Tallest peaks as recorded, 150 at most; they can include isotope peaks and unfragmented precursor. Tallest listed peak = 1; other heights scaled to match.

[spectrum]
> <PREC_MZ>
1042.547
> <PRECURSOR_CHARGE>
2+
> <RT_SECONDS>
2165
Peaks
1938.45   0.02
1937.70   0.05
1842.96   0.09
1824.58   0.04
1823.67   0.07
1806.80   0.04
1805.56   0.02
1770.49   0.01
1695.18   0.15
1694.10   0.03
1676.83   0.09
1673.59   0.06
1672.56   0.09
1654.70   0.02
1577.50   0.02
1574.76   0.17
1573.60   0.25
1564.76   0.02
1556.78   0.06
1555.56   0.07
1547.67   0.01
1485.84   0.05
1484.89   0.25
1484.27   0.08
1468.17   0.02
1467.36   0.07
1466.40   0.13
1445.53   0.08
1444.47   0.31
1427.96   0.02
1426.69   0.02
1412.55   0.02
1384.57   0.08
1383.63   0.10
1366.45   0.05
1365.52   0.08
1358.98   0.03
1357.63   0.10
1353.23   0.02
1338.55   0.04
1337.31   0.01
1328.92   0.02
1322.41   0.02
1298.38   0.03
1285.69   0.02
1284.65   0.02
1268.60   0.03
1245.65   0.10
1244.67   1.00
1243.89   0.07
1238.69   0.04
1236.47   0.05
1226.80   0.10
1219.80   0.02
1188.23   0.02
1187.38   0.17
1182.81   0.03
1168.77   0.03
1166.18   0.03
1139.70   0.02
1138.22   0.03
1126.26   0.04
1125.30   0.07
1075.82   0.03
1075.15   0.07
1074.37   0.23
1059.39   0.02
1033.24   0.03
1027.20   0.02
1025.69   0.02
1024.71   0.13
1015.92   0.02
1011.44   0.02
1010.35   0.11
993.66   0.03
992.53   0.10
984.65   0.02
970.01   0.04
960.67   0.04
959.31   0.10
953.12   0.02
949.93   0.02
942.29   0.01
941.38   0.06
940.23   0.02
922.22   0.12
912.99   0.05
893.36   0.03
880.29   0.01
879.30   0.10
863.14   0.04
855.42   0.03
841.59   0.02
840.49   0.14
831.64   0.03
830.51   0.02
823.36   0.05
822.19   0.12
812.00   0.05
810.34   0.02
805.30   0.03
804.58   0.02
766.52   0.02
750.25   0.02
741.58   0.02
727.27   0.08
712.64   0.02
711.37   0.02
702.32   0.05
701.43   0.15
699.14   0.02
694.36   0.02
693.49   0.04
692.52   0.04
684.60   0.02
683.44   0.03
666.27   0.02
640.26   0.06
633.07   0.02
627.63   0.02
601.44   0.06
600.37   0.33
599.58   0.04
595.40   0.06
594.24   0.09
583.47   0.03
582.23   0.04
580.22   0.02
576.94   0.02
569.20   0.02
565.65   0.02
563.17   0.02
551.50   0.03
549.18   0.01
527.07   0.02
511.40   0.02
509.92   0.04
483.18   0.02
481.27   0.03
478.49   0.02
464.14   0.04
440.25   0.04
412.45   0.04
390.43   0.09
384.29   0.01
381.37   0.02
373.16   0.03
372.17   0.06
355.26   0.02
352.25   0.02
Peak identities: y3 = 390.43, y5 = 600.37, y6 = 701.43, y8 = 959.31, y9 = 1074.37, y10 = 1187.38, y10++ = 594.24, y11 = 1244.67, y12 = 1357.63, y13 = 1444.47, y14 = 1573.60, y15 = 1672.56, y17 = 1842.96, y17++ = 922.22, b6 = 640.26, b7 = 727.27, b8 = 840.49, b10 = 1010.35, b13 = 1383.63, b14 = 1484.89, y3-H2O = 372.17, y5-H2O = 582.23, y8-H2O = 941.38, b8-H2O = 822.19, b9-H2O = 879.30, b10-H2O = 992.53, b12-H2O = 1236.47, b13-H2O = 1365.52, b15-NH3 = 1564.76, b16-H2O = 1676.83, b17-NH3 = 1806.80, y5 13C = 601.44, y6 13C = 702.32, b8 13C = 841.59, b9-H2O 13C = 880.29, b10-H2O 13C = 993.66, b10 13C = 1011.44, y10 13C = 1188.23, y11 13C = 1245.65, b13-H2O 13C = 1366.45, b13 13C = 1384.57, y13 13C = 1445.53, b14 13C = 1485.84, y14 13C = 1574.76, y15 13C = 1673.59
Shortlist: {"IQGLVESIGLDEETPIENK": "secure"}
Mods: none; Formula: C90H150N22O34; Calculated mass: 2083.0685 Da; Intensity explained: 61%; Bonds covered: 12 of 18; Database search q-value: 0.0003; From protein: Protein translocase subunit SecA (secA, A0A1F2PM99); Protein positions: 552-570; Precursor neutral mass: 2083.079 Da; Order taken from the database: I1-Q2, G3-L4, P15-I16, E17-K19

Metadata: Organisms in this study: Acetobacterium wieringae and Anaerotignum neopropionicum DSM 3847. Recorded for this sample: strain: Acetobacterium wieringae strain JM + Anaerotignum neopropionicum DSM 3847; material: cell pellet; treatment: carbon monoxide with 20 mM acetate; medium: basal medium with 1 mM formate, 0.1 g/L yeast extract, 20 mM acetate, CO/N2/CO2 (50:30:20) headspace; time: day 4; extract: SDS lysate, in-gel trypsin digest; fraction: gel slice 1. The digestion used trypsin. Instrument: LTQ Orbitrap; fragmentation: CID. Fragment tolerance: 0.5 m/z.